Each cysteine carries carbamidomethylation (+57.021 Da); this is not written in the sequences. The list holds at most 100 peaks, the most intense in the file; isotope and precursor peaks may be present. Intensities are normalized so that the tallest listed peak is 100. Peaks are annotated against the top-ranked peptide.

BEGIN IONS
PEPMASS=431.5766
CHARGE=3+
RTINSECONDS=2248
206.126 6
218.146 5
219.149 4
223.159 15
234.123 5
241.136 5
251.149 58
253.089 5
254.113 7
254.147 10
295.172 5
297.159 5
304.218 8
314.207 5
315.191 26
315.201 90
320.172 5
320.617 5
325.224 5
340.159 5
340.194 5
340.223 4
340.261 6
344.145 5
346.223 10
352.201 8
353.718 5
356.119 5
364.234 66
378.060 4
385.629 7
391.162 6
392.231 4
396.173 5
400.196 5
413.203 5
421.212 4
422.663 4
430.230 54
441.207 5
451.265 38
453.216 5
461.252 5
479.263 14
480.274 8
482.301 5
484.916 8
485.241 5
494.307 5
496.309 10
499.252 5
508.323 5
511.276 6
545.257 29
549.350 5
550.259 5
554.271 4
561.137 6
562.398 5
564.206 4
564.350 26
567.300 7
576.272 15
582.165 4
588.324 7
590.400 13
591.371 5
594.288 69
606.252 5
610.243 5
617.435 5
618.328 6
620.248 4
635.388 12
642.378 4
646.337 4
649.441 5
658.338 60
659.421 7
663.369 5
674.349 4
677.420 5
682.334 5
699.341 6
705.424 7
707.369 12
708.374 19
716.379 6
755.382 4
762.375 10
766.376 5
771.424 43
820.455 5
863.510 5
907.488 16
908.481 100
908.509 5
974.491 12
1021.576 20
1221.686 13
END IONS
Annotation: [(218.146, "y2 +AK"), (315.201, "y3 +P"), (545.257, "y5 +DD"), (658.338, "y6 +L"), (771.424, "y7 +L"), (908.481, "y8 +H"), (1021.576, "y9 +L"), (1221.686, "y11 +SI"), (635.388, "b6"), (863.510, "b8 +LD"), (413.203, "y4-17"), (254.147, "b3-18"), (314.207, "internal SIL"), (344.145, "internal LDD"), (364.234, "internal ILH"), (451.265, "internal SILH"), (479.263, "internal HLLD")]
Assignment: ASILHLLDDPAK
Probability correct: 0.99
Other contenders: none
Chemical formula: C58H97N15O18 | Error: -4.3 ppm | Explained intensity: 42% | Backbone bonds with an ion: 9 of 11 | Organism: Caulobacter vibrioides | Order taken from the database: S2-I3, A11-K12

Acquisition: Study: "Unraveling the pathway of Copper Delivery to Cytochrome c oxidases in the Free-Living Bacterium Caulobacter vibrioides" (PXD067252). This sample is of Caulobacter vibrioides NA1000 origin. Digestion was done with trypsin. What were the spectra measured on? timsTOF Pro.